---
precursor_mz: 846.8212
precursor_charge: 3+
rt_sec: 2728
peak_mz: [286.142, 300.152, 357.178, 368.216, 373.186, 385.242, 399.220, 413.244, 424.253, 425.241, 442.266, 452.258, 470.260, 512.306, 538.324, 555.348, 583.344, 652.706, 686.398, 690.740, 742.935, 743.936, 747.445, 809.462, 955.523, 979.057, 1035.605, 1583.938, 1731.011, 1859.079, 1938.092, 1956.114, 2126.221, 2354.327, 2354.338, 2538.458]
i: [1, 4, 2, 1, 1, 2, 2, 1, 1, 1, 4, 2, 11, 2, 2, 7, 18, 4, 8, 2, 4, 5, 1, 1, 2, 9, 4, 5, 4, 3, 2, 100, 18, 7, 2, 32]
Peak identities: DLG internal 286.14; b3 300.15; ADLG internal 357.18; PQF internal 373.19; a4 385.24; DLGL internal 399.22; b4 413.24; a5 442.27; b5 470.26; y9-NH3^2 512.31; a6 555.35; b6 583.34; y12^2 686.40; y13^2 742.94; b9 955.52; y14 1583.94; y15 1731.01; y16 1859.08; y17-H2O 1938.09; y17 1956.11; y19 2126.22; y21 2354.34; precursor 2538.46
Assignment: LADLGLPQFVLPPHERPAVSLLR
Posterior probability: 90%
Formula: C118H192N32O30
Calculated mass: 2537.4482 Da
Error: -2.5 ppm
Explained intensity: 86%
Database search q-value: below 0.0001
From protein: N-succinylarginine dihydrolase 2 (astB2, Q9A7W1)

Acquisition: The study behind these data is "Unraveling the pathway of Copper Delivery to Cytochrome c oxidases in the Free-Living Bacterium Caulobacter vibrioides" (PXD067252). The sample is from Caulobacter vibrioides NA1000. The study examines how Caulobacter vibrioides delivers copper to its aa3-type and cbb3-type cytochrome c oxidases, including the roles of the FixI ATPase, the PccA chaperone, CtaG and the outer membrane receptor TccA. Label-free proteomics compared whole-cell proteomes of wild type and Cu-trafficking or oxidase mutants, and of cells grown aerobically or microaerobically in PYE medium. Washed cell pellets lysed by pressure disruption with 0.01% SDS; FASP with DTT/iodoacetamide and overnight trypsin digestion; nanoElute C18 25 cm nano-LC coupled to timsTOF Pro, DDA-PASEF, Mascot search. The enzyme used for digestion was trypsin. The measurements were made on timsTOF Pro.